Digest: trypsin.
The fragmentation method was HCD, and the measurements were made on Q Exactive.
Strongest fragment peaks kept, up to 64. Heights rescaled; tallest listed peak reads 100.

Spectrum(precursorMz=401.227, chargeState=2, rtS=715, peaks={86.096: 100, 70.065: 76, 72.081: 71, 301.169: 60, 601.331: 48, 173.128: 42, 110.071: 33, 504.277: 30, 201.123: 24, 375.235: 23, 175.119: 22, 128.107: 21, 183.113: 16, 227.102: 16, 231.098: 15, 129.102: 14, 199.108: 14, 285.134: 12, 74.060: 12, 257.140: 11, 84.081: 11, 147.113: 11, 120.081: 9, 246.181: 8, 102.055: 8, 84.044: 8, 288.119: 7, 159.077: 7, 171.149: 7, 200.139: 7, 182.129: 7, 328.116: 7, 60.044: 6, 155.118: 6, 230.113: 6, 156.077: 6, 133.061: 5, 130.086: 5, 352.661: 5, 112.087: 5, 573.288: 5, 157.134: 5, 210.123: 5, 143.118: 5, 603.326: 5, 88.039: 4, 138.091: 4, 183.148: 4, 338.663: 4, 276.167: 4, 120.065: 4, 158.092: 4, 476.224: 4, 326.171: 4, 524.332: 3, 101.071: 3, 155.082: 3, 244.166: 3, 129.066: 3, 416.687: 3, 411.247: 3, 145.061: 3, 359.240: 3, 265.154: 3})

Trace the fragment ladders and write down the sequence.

The precursor has m/z 401.227 and charge 2+, which gives a neutral mass of 800.439 Da.

y series, C-terminal end first, starting from the mass of water plus a proton (19.018):
y1 175.119: +156.101 = R
y2 276.167: +101.048 = T
y3 375.235: +99.068 = V
y4 504.277: +129.042 = E
y5 601.331: +97.054 = P
From the final y ion to the full peptide (MH+): 200.12 = a gap, perhaps L/I + S, or T + V

Reading, N- to C-terminus: <200.12>PEVTR (unresolved stretches are given as masses).

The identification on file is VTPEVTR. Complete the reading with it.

VT weighs 200.116, for the gap of 200.12.
Total: 800.439 Da calculated, 800.439 Da from the precursor.

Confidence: firm
Ion assignments: 175.119 y1; 276.167 y2; 375.235 y3; 504.277 y4; 601.331 y5; 301.169 y5++; 201.123 b2; 158.092 y1-NH3; 183.113 b2-H2O; 173.128 a2; 199.108 TP internal; 227.102 PE internal; 326.171 PEV internal; 70.065 P immonium; 72.081 V immonium; 74.060 T immonium; 84.044 E-H2O immonium; 102.055 E immonium; 112.087 R-NH3 immonium